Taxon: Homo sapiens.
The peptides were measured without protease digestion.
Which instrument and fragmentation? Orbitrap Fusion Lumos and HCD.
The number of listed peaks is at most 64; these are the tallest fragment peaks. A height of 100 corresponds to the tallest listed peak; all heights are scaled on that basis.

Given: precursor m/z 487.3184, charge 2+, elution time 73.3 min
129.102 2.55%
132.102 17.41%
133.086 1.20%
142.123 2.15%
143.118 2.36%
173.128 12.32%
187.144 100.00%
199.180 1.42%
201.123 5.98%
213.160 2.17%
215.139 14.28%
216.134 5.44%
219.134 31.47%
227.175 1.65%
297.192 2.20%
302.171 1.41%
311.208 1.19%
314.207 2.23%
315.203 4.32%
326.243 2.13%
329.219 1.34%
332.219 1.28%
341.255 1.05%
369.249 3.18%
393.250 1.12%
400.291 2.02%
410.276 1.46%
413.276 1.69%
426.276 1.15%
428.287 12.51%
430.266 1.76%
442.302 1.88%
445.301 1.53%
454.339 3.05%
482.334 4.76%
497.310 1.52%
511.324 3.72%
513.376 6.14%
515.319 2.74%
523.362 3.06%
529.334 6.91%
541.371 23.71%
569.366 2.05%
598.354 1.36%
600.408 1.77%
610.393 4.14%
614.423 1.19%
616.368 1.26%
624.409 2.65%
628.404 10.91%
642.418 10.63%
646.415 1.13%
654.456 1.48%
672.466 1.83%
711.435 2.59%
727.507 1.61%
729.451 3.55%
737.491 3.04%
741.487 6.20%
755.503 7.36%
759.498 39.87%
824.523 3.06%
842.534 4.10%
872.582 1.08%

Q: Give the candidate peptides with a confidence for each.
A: {"TISKVLLSI": "99%"}

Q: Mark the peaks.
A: 132.102 -> y1, 187.144 -> a2, 199.180 -> internal LL-CO, 201.123 -> y2-H2O, 213.160 -> internal VL, 215.139 -> b2, 216.134 -> internal SK, 219.134 -> y2, 227.175 -> internal LL, 297.192 -> internal SKV-H2O, 302.171 -> b3, 311.208 -> internal ISK-H2O, 314.207 -> y3-H2O, 315.203 -> internal SKV, 326.243 -> internal VLL, 329.219 -> internal ISK, 332.219 -> y3, 341.255 -> internal KVL, 369.249 -> b7-H2O^2, 413.276 -> internal VLLS, 428.287 -> internal ISKV, 430.266 -> b4, 445.301 -> y4, 454.339 -> internal KVLL, 511.324 -> b5-H2O, 529.334 -> b5, 614.423 -> a6, 624.409 -> b6-H2O, 642.418 -> b6, 654.456 -> y6-H2O, 672.466 -> y6, 727.507 -> a7, 737.491 -> b7-H2O, 741.487 -> y7-H2O, 755.503 -> b7, 759.498 -> y7, 824.523 -> b8-H2O, 842.534 -> b8, 872.582 -> y8

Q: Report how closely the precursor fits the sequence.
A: m/z (calc) = 487.3182; error = +0.3 ppm.